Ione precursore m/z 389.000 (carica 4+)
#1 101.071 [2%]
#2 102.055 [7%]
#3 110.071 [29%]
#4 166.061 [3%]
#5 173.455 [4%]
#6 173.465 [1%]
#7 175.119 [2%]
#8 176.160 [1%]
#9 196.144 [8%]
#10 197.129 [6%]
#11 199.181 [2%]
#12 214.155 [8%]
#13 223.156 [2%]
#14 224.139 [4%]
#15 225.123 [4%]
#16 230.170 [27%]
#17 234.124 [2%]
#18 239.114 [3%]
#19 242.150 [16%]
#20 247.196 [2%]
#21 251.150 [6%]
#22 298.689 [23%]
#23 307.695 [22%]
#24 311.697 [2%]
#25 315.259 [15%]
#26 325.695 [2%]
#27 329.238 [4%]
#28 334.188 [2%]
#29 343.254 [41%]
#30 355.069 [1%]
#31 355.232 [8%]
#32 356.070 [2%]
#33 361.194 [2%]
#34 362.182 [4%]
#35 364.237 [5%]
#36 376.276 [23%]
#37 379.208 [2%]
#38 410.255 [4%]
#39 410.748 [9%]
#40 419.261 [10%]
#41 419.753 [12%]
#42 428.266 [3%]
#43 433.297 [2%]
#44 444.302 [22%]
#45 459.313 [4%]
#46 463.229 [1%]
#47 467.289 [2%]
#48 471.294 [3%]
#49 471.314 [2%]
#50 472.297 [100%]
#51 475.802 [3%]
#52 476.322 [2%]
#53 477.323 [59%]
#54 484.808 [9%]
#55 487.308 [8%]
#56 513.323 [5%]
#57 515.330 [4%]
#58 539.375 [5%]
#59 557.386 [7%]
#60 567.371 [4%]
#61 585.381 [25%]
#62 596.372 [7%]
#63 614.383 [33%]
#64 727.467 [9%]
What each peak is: y1 +K[TMT6plex] = 376.276 | y2 +T = 477.323 | y3 +H = 614.383 | y3++ = 307.695 | y4 +I = 727.467 | y4++ = 364.237 | y5++ +Q = 428.266 | y6++ +L = 484.808 | b1 +[TMT6plex]-L = 343.254 | b2 +E = 472.297 | b3 +I = 585.381 | y2-H2O = 459.313 | y3-H2O = 596.372 | y3-H2O++ = 298.689 | y4-H2O++ = 355.232 | y5-H2O++ = 419.261 | y5-NH3++ = 419.753 | y6-H2O++ = 475.802 | b3-H2O = 567.371 | a1 = 315.259 | a2 = 444.302 | a3 = 557.386 | int LQ-CO = 214.155 | int IH-CO = 223.156 | int HT = 239.114 | int LQ = 242.150 | int IH = 251.150 | int QIH = 379.208 | immonium Q = 101.071 | immonium E = 102.055 | immonium H = 110.071 | whole tag = 230.170
Call: [TMT6plex]-LEILQIHTK[TMT6plex]
Chance of being right: 0.99
Alternative assignments: n/a
Modifications: a TMT 6/10/11-plex tag on the N-terminus and a TMT 6/10/11-plex tag on K9; Chemical formula: C66[13C]8H127N15[15N]2O18; Calculated mass: 1551.9754 Da; Explained intensity: 84%; Bond coverage: 8 of 8; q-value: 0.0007; Protein's organism: Homo sapiens; Neutral mass: 1551.971 Da; Order not fixed by the main ion series: none

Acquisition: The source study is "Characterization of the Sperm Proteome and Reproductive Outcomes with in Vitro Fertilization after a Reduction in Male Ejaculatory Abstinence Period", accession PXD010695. Sample organism: Homo sapiens. Experimental condition: material: sperm from semen; clinical group: normal. Peptides were generated by digestion with trypsin. Instrument = Orbitrap Fusion; fragmentation = HCD.